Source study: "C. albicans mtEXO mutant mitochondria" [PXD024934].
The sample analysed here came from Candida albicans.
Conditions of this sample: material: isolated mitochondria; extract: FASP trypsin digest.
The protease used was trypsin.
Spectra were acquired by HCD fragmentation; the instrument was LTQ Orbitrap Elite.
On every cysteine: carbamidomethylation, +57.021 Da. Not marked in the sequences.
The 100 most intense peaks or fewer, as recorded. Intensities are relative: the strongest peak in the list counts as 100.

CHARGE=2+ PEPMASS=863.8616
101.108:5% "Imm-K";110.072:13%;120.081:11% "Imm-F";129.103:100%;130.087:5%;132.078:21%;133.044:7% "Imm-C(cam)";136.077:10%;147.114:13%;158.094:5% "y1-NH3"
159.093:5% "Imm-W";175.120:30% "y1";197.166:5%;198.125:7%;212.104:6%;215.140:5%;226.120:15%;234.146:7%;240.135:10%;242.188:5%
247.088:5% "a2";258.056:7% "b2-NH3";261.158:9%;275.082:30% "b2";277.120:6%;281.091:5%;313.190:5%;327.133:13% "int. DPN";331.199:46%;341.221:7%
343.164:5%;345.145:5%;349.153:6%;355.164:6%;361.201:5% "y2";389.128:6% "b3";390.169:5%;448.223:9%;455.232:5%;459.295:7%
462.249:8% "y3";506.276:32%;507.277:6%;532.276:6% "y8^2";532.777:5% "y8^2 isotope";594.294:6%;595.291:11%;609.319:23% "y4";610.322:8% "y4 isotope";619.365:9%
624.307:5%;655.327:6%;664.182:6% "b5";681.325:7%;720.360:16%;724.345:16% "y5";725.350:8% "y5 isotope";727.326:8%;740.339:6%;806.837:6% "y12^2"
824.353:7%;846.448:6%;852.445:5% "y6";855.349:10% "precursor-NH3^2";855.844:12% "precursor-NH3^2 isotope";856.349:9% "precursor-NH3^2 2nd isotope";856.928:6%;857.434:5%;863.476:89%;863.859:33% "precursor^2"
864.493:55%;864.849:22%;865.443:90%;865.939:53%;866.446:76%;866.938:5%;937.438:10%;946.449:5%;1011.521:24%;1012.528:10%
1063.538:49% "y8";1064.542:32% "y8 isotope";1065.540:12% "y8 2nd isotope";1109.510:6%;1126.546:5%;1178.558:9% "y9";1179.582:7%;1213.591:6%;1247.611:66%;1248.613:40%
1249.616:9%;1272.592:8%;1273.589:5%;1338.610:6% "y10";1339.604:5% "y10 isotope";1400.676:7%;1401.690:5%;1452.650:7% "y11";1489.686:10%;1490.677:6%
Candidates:
  NCNCDPNKDFTWR - almost certain, 99%
PTMs: only the fixed ones; Matched intensity: 27%; Cleavages seen: 11 of 12; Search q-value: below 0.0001; Protein match: Glycolipid 2-alpha-mannosyltransferase 1 (MNT1, Q00310); Residues: 394-406; Protein's organism: Candida albicans; Precursor neutral mass: 1725.709 Da; Residues the ladder does not order: P6-N7